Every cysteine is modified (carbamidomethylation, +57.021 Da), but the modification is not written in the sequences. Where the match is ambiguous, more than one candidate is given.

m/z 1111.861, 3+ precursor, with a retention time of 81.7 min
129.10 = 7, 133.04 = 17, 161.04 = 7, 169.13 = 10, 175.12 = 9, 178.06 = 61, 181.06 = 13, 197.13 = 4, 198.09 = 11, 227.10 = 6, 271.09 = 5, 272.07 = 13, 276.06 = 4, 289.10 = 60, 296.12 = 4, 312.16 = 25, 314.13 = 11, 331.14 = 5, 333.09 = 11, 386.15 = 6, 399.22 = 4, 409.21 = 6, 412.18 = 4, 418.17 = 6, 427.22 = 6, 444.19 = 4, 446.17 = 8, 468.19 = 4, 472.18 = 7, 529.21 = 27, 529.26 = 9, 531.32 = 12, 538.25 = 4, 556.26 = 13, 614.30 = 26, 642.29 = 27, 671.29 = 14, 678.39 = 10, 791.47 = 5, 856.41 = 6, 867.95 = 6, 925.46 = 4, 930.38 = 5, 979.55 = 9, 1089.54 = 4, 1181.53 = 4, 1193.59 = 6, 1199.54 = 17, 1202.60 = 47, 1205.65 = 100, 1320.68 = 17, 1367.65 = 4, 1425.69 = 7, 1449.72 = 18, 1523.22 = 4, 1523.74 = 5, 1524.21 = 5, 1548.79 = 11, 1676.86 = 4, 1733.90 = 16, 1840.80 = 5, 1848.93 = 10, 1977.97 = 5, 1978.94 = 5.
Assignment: CQPVDCGIPESIEN(deam)GKVEDPESTLFGSVIR [firm]
Modified residues: deamidation on N14
Monoisotopic mass: 3332.5541 Da
Matched intensity: 71%
Measured neutral mass: 3332.561 Da
Stretches of unproven order: C1-Q2, V4-I8, P9-E10, S11-I12, G15-K16, P20-E21, S22-T23, G26-I29
What each peak is:
- 133.04: a1
- 169.13: int(PV-CO)
- 175.12: y1
- 197.13: int(PV)
- 227.10: int(PE)
- 271.09: b2-H2O
- 272.07: b2-NH3
- 276.06: int(DC)
- 289.10: b2
- 296.12: int(PES-H2O)
- 312.16: int(PVD)
- 314.13: int(PES)
- 331.14: int(CGI)
- 333.09: int(DCG)
- 386.15: b3
- 427.22: int(IPES)
- 446.17: int(DCGI)
- 468.19: b4-NH3
- 472.18: int(PVDC)
- 529.21: int(PVDCG)
- 531.32: y5
- 556.26: int(PESIE)
- 642.29: int(PVDCGI)
- 671.29: int(PESIEN(deam))
- 678.39: y6
- 791.47: y7
- 930.38: b8
- 979.55: y9
- 1089.54: y20²⁺
- 1193.59: y22-H2O²⁺
- 1202.60: y22²⁺
- 1205.65: y11
- 1320.68: y12
- 1449.72: y13
- 1548.79: y14
- 1733.90: y16
- 1848.93: y17
- 1977.97: y18

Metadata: The sample derives from Homo sapiens. Peptides were generated by digestion with trypsin. The fragments were produced by HCD.